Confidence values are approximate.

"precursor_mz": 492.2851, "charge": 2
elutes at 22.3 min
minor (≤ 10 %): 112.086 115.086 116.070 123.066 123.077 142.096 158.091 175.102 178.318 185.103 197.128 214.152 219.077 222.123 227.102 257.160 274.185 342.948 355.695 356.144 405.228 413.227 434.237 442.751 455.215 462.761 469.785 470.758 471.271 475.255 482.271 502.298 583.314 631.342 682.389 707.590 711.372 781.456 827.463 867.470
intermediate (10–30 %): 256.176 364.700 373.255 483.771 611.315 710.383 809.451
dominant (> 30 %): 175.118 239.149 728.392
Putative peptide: VRPEEVVR
Confidence: 0.99
Modified residues: none; Calculated mass: 982.5560 Da; Error: -0.3 ppm; Matched intensity: 89%; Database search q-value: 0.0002
Assigned peaks: y6 = 728.392, b2-17 = 239.149, y1 = 175.118, b7 = 809.451, b2 = 256.176, b6 = 710.383, y6^2 = 364.700, b5 = 611.315, precursor-17^2 = 483.771, y3 = 373.255, a7 = 781.456, y4 = 502.298, y2-17 = 257.160, b4 = 482.271, y7-17^2 = 434.237, y1-17 = 158.091, y7^2 = 442.751, a6 = 682.389, y7-17 = 867.470, internal PEEV = 455.215, b6^2 = 355.695, y5 = 631.342, internal PEE = 356.144, y6-17 = 711.372, internal PE = 227.102, y2 = 274.185, immonium R-17 = 112.086, b7^2 = 405.228

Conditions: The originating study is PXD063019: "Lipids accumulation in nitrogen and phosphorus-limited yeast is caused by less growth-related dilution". The study covers Yarrowia lipolytica and Rhodotorula toruloides. Conditions of this sample: strain: IFO0880; material: cells; method: label-free data-dependent acquisition, Orbitrap Fusion Lumos. Proteins were proteolysed with trypsin. Fragmentation used: HCD.